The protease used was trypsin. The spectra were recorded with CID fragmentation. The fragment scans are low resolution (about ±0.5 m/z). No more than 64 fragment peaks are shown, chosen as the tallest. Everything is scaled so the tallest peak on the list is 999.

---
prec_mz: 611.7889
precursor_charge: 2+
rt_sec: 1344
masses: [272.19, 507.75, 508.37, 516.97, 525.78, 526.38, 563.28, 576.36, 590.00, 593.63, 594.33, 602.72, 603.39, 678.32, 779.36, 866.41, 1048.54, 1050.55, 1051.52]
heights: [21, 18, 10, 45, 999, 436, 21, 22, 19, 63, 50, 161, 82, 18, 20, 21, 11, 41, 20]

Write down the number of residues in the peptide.
Its length is 11 residues.

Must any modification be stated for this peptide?
Yes, it carries oxidation on M9.

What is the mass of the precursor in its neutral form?
1221.563 Da, found by subtracting 1.00728 from the m/z and multiplying the difference by 2.

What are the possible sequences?
  ATPSSTDQM(+15.99)LR | 99%

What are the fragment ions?
516.97  y9-18(2+)
525.78  y9(2+)
563.28  y4
576.36  y10(2+)
602.72  prec-18(2+)
678.32  y5
779.36  y6
866.41  y7
1048.54  b10
1050.55  y9
1051.52  y9 M+1